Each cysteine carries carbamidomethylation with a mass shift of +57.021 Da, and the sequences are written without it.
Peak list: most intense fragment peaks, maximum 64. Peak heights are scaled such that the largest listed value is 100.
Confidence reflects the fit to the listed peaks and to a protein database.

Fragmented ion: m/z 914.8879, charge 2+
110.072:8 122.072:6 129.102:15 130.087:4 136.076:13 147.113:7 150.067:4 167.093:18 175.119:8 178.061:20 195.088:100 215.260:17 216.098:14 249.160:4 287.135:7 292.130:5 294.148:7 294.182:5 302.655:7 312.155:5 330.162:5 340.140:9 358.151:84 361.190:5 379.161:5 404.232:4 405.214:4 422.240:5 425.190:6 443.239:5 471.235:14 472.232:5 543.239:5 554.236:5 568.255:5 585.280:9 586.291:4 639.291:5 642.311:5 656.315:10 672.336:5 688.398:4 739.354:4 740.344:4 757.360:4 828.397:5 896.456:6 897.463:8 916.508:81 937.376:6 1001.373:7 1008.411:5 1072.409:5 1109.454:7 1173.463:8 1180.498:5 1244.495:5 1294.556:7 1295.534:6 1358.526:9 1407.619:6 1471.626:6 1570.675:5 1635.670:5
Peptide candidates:
1. GHYLNATAGTCEEMM[Oxidation]K	0.95
Molecular formula: C74H117N21O27S3; Calculated mass: 1827.7590 Da; Precursor error: +1.2 ppm; Explained intensity: 62%; Bond coverage: 11 of 15; Neutral mass: 1827.761 Da; Residues the ladder does not order: G1-H2, G9-E12
Ions assigned:
110.072 8 Imm-H
122.072 6 ?
129.102 15 y(1)-H2O+
130.087 4 y(1)-NH3+
136.076 13 Imm-Y
147.113 7 y(1)+
150.067 4 ?
167.093 18 a(2)+
175.119 8 ?
178.061 20 ?
195.088 100 b(2)+
215.260 17 ?
216.098 14 ?
249.160 4 ?
287.135 7 NAT internal
292.130 5 ?
294.148 7 y(2)+
294.182 5 ?
302.655 7 ?
312.155 5 ?
330.162 5 ?
340.140 9 b(3)-H2O+
358.151 84 b(3)+
361.190 5 y(3)-CH4SO+
379.161 5 ?
404.232 4 ?
405.214 4 ?
422.240 5 ?
425.190 6 y(3)+
443.239 5 a(4)+
471.235 14 b(4)+
472.232 5 ?
543.239 5 ?
554.236 5 y(4)+
568.255 5 b(5)-NH3+
585.280 9 b(5)+
586.291 4 ?
639.291 5 b(6)-NH3+
642.311 5 ?
656.315 10 b(6)+
672.336 5 ?
688.398 4 ?
739.354 4 b(7)-H2O+
740.344 4 b(7)-NH3+
757.360 4 b(7)+
828.397 5 b(8)+
896.456 6 ?
897.463 8 ?
916.508 81 ?
937.376 6 y(8)-CH4SO+
1001.373 7 y(8)+
1008.411 5 y(9)-CH4SO+
1072.409 5 y(9)+
1109.454 7 y(10)-CH4SO+
1173.463 8 y(10)+
1180.498 5 y(11)-CH4SO+
1244.495 5 y(11)+
1294.556 7 ?
1295.534 6 ?
1358.526 9 y(12)+
1407.619 6 y(13)-CH4SO+
1471.626 6 y(13)+
1570.675 5 ?
1635.670 5 ?

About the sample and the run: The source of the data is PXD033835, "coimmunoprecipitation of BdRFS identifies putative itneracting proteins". Source species: Brachypodium distachyon. Conditions of this sample: material: leaf; health: healthy; extract: co-immunoprecipitation eluate, in-gel trypsin digest. Proteins were subjected to digestion with trypsin. Acquisition details: instrument Q Exactive HF, fragmentation HCD.